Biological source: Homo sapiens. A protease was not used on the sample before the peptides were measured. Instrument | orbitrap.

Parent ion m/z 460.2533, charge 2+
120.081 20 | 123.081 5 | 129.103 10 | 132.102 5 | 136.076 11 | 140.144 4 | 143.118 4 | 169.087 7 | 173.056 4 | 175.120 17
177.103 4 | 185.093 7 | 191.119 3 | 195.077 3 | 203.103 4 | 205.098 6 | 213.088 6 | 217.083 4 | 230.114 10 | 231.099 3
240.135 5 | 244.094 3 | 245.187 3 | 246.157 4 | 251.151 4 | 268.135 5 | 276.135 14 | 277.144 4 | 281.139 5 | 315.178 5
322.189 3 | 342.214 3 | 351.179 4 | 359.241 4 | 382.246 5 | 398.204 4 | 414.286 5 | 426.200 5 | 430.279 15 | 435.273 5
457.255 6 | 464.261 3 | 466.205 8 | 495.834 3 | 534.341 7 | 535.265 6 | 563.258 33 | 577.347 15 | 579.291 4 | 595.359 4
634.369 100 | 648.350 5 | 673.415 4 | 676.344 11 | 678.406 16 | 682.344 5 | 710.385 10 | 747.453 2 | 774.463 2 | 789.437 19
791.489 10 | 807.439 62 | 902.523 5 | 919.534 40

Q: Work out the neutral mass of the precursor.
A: 918.492 Da = 2 × (m/z − 1.00728).

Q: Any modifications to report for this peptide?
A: No, nothing to report.

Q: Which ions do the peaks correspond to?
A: 120.081 [immonium F], 173.056 [b2], 175.120 [y1], 246.157 [y2], 276.135 [internal GFA], 342.214 [y3-17], 359.241 [y3], 430.279 [y4], 577.347 [y5], 634.369 [y6], 747.453 [y7]

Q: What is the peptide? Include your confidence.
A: DGIGFAIAR - 0.99

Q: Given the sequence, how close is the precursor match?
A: m/z (calc) = 460.2534; error = -0.3 ppm.

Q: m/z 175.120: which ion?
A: The ion y1 gives the peak at m/z 175.120; it corresponds to the last residue (R), charge 1+.

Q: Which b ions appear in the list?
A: b2.

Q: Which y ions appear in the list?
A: y1, y2, y3, y4, y5, y6 and y7.